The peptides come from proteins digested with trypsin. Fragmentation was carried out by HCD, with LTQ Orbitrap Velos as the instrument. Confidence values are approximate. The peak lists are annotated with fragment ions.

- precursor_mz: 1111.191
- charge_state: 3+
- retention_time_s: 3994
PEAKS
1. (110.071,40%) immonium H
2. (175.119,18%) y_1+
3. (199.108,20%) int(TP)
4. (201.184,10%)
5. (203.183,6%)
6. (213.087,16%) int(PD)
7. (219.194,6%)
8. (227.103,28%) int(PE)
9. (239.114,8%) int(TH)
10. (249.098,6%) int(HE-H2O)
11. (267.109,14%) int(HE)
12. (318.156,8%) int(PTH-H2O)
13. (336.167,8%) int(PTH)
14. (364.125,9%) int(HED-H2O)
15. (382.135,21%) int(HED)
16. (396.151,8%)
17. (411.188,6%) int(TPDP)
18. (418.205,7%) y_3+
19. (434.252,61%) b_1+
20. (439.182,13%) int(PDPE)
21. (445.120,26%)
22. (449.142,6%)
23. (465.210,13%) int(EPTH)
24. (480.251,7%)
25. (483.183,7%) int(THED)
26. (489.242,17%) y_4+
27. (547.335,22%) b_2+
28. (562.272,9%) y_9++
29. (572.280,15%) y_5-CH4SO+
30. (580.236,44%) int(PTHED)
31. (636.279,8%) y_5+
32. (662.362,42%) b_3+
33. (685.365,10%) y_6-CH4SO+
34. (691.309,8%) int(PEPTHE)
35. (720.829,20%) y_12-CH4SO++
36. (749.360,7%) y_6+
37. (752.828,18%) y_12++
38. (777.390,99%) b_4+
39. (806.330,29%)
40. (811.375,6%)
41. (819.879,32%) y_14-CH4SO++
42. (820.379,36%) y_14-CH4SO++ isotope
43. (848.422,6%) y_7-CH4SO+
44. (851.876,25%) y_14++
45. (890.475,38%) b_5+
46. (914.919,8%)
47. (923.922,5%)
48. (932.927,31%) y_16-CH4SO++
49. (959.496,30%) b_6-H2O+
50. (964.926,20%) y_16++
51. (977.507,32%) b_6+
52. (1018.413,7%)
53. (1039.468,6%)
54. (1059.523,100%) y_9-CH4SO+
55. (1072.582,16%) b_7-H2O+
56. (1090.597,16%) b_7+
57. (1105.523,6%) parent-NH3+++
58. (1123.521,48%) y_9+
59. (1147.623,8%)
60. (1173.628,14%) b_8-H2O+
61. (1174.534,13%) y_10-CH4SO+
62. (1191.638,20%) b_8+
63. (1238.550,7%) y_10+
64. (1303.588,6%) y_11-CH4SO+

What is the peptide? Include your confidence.
[iTRAQ8plex]-ELDDISLTPDPEPTHEDPNYLM[Oxidation]ANER, 99%

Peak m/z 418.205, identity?
It is y_3+ at m/z 418.205: the last 3 residues (NER), charge 1+.

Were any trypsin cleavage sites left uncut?
None were missed.